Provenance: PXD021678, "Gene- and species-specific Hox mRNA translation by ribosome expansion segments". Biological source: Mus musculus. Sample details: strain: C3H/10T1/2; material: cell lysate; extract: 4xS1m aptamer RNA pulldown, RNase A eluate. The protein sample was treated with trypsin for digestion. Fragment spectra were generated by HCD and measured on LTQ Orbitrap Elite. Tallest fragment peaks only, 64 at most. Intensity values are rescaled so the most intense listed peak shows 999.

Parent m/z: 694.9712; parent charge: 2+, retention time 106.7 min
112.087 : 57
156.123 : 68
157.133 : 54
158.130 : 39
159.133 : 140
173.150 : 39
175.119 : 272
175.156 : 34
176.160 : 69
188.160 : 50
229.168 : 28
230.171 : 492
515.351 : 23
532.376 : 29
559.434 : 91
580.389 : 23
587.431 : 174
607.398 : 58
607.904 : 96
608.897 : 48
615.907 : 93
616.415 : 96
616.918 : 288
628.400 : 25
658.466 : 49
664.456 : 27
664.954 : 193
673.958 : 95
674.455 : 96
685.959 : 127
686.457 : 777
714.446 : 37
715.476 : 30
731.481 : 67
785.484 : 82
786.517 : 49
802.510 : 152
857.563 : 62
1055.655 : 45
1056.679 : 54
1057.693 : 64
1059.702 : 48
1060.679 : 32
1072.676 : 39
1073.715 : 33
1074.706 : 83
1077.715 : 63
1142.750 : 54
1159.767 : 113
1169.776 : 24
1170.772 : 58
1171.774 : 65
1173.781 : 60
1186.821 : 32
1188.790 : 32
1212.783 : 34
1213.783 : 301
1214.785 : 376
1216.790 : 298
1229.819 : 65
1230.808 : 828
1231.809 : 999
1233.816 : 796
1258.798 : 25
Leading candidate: [TMT6plex]-K[TMT6plex]AGAAK[TMT6plex]R 0.98
Modified residues: a TMT 6/10/11-plex tag on the N-terminus, a TMT 6/10/11-plex tag on K1 and a TMT 6/10/11-plex tag on K6
Monoisotopic mass: 1387.9232 Da
Matched intensity: 31%
Bonds covered: 6 of 6
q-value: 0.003
Order not shown by the fragments: none
Assignments:
112.087	imm(R-NH3)
175.119	y1
230.171	cleaved tag
515.351	y2-NH3
532.376	y2
559.434	a1
587.431	b1
607.904	b6^2
658.466	b2
674.455	y4
685.959	precursor-H2O^2
686.457	precursor-NH3^2
714.446	y5-NH3
715.476	b3
731.481	y5
785.484	y6-NH3
786.517	b4
802.510	y6
857.563	b5